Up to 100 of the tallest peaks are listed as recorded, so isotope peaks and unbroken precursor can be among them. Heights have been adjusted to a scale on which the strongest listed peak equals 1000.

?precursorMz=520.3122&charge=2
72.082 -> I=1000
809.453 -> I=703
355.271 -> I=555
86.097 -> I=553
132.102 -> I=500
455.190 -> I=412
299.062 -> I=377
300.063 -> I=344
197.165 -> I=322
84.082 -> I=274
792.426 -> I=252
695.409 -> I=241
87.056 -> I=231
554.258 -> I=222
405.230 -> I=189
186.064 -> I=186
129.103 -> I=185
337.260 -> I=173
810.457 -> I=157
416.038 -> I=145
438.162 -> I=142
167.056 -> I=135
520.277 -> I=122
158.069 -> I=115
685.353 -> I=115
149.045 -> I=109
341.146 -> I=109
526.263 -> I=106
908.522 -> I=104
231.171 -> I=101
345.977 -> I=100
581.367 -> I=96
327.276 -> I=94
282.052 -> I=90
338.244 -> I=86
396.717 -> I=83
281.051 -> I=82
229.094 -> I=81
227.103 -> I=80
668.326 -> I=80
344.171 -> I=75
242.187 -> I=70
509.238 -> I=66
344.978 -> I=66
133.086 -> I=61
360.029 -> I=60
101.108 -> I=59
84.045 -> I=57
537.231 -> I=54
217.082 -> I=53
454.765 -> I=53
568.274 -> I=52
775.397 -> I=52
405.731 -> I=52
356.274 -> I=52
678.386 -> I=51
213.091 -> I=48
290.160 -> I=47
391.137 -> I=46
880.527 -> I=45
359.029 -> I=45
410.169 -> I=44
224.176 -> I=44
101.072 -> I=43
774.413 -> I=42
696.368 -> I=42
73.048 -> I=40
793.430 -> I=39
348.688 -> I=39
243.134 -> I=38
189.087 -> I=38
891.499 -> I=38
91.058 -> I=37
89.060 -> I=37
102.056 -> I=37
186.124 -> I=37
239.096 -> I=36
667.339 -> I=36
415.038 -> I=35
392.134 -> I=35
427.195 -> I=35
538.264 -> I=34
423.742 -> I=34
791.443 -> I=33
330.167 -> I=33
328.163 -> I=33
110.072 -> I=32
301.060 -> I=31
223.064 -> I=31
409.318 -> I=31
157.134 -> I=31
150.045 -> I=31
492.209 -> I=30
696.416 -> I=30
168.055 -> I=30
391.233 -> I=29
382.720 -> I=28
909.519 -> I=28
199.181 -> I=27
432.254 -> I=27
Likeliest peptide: KLLPENNVL
How sure: high, 99%
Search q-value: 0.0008
Protein match: Cellular tumor antigen p53 (TP53, P04637)
Organism: Homo sapiens
Order not shown by the fragments: K1-L2, P4-E5
Fragment ions:
| m/z | ion |
|---|---|
| 72.08 | imm. V |
| 84.05 | imm. E-H2O |
| 84.08 | imm. K-NH3 |
| 86.10 | imm. L/I |
| 87.06 | imm. N |
| 101.11 | a1 |
| 102.06 | imm. E |
| 132.10 | y1 |
| 224.18 | b2-H2O |
| 227.10 | internal PE |
| 229.09 | internal NN |
| 231.17 | y2 |
| 242.19 | b2 |
| 327.28 | a3 |
| 328.16 | internal NNV |
| 337.26 | b3-H2O |
| 338.24 | b3-NH3 |
| 341.15 | internal PEN |
| 355.27 | b3 |
| 356.27 | b3 13C |
| 396.72 | b7-NH3++ |
| 405.23 | b7++ |
| 405.73 | b7++ 13C |
| 454.77 | b8++ |
| 455.19 | internal PENN |
| 554.26 | internal PENNV |
| 581.37 | b5 |
| 667.34 | y6-H2O |
| 668.33 | y6-NH3 |
| 678.39 | b6-NH3 |
| 685.35 | y6 |
| 695.41 | b6 |
| 696.42 | b6 13C |
| 791.44 | b7-H2O |
| 792.43 | b7-NH3 |
| 793.43 | b7-NH3 13C |
| 809.45 | b7 |
| 810.46 | b7 13C |
| 880.53 | a8 |
| 891.50 | b8-NH3 |
| 908.52 | b8 |
| 909.52 | b8 13C |

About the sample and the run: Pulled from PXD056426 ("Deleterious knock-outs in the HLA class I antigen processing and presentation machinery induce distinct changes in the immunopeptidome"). Sample from Homo sapiens. The sample: strain: HAP1; material: cultured cells; extract: HLA class I immunopeptides (W6/32 immunoprecipitation). The peptides were measured without protease digestion. Tandem mass spectra were obtained on Q Exactive HF by means of HCD fragmentation.